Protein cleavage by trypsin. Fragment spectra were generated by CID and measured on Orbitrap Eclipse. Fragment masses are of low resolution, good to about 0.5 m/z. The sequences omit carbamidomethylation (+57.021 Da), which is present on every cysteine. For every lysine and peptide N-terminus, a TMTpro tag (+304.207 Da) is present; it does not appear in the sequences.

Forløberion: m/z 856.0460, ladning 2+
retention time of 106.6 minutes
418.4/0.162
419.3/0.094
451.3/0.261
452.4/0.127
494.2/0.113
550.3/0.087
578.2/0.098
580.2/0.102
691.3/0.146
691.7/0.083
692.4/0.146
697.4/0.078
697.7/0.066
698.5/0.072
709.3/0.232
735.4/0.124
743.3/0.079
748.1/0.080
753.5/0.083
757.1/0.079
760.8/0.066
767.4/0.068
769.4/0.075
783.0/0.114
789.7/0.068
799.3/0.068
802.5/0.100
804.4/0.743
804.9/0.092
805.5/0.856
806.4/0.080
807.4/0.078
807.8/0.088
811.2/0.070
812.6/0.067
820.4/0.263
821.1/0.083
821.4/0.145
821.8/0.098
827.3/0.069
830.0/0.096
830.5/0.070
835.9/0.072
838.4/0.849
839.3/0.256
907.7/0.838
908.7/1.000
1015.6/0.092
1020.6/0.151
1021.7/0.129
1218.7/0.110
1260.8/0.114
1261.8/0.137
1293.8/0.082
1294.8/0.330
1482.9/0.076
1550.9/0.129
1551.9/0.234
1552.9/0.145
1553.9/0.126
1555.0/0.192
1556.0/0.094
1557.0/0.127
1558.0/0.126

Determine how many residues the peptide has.
It contains 9 residues.

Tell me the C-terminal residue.
Lysine [K].

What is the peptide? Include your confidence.
ICLIPLFVK
Confidence in the match: 0.99

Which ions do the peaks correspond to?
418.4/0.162 b1+
419.3/0.094 ?
451.3/0.261 y1+
452.4/0.127 ?
494.2/0.113 ?
550.3/0.087 a2+ or y2+
578.2/0.098 b2+
580.2/0.102 ?
691.3/0.146 b3+
691.7/0.083 ?
692.4/0.146 ?
697.4/0.078 y3+
697.7/0.066 ?
698.5/0.072 ?
709.3/0.232 ?
735.4/0.124 ?
743.3/0.079 ?
748.1/0.080 ?
753.5/0.083 ?
757.1/0.079 ?
760.8/0.066 ?
767.4/0.068 ?
769.4/0.075 ?
783.0/0.114 ?
789.7/0.068 ?
799.3/0.068 ?
802.5/0.100 ?
804.4/0.743 b4+
804.9/0.092 ?
805.5/0.856 ?
806.4/0.080 ?
807.4/0.078 ?
807.8/0.088 ?
811.2/0.070 ?
812.6/0.067 ?
820.4/0.263 ?
821.1/0.083 ?
821.4/0.145 ?
821.8/0.098 ?
827.3/0.069 ?
830.0/0.096 ?
830.5/0.070 ?
835.9/0.072 ?
838.4/0.849 ?
839.3/0.256 ?
907.7/0.838 y5+
908.7/1.000 ?
1015.6/0.092 ?
1020.6/0.151 y6+
1021.7/0.129 ?
1218.7/0.110 ?
1260.8/0.114 b8+
1261.8/0.137 ?
1293.8/0.082 y8+
1294.8/0.330 ?
1482.9/0.076 ?
1550.9/0.129 ?
1551.9/0.234 ?
1552.9/0.145 ?
1553.9/0.126 ?
1555.0/0.192 ?
1556.0/0.094 ?
1557.0/0.127 ?
1558.0/0.126 ?

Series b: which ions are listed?
b1, b2, b3, b4 and b8.

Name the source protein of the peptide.
Membrane protein insertase YidC (KY5_4060c, A0A291QBY2), residues 51 to 59; it is shared, with other genes numbering 1.

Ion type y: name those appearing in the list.
y1, y3, y5, y6 and y8.